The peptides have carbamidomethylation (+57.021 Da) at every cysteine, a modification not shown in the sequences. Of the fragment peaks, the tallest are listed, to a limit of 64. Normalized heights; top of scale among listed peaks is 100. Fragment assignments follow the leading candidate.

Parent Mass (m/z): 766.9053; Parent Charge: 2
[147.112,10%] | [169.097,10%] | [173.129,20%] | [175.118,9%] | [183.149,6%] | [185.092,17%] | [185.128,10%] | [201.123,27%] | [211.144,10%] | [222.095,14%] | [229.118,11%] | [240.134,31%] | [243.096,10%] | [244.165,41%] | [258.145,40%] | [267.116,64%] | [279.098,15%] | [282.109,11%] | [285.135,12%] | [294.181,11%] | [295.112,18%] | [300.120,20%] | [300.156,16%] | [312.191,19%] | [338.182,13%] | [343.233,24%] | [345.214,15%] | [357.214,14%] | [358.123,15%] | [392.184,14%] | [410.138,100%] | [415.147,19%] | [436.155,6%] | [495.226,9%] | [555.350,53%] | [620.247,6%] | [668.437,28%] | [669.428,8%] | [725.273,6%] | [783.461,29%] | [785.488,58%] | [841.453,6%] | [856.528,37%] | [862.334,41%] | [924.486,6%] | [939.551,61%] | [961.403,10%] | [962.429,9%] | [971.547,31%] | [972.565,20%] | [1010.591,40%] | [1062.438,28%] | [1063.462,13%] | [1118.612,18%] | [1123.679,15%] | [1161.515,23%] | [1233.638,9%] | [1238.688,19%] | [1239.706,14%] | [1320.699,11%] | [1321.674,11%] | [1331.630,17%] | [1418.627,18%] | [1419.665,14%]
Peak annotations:
mz,ion
147.11,y(1)
244.17,y(2)
345.21,y(3)
555.35,y(5)
668.44,y(6)
783.46,y(7)
939.55,y(9)
1010.59,y(10)
1123.68,y(11)
1238.69,y(12)
295.11,b(2)
410.14,b(3)
267.12,a(2)
294.18,internal PLT-H2O
300.16,internal DLA
312.19,internal PLT
392.18,internal YDL
Best candidate: MYDLAGVDLPLTPK
Assignment confidence: 0.99
Modifications: none
Calculated mass: 1531.7956 Da
Precursor error: +0.3 ppm
Bonds covered: 10 of 13
Taxon: Bdellovibrio bacteriovorus
Observed mass: 1531.796 Da
Order taken from the database: M1-Y2, G6-V7, P10-L11

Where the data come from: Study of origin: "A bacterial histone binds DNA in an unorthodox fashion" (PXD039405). Sample conditions: organism: Bdellovibrio bacteriovorus; material: cells; extract: whole cell extract; method: Q Exactive, HCD, 120 min gradient. Protease used: trypsin. Fragmented using HCD.